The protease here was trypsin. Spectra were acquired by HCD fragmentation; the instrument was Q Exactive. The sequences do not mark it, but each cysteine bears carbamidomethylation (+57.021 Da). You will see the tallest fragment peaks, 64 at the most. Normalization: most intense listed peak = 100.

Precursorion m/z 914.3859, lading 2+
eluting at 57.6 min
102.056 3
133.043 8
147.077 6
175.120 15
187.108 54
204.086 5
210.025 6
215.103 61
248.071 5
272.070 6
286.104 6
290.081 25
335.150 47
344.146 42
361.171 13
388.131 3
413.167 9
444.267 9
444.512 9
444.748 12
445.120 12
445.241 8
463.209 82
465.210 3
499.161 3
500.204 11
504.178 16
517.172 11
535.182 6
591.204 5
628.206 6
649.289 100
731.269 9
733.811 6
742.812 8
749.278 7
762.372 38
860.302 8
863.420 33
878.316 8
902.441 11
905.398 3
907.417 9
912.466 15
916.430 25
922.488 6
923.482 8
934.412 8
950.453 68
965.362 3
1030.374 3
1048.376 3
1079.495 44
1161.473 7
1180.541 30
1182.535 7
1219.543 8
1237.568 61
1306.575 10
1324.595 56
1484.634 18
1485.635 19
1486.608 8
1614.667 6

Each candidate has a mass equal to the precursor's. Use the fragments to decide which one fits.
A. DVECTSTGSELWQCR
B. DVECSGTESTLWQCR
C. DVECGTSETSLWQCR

B; DVECSGTESTLWQCR. b and y ion matches: 11 for A, 20 for B and 15 for C.

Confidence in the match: 99%
Assigned peaks:
175.120,y1+
335.150,y2+
463.209,y3+
649.289,y4+
762.372,y5+
863.420,y6+
950.453,y7+
1079.495,y8+
1180.541,y9+
1237.568,y10+
1324.595,y11+
1484.634,y12+
742.812,y12++
215.103,b2+
344.146,b3+
504.178,b4+
591.204,b5+
749.278,b7+
878.316,b8+
965.362,b9+
1219.543,y10-H2O+
1306.575,y11-H2O+
733.811,y12-H2O++
731.269,b7-H2O+
860.302,b8-H2O+
1161.473,b11-H2O+
187.108,a2+
248.071,int CS
272.070,int EC-H2O
290.081,int EC
102.056,Imm-E
133.043,Imm-C(cam)
1485.635,y12+ 13C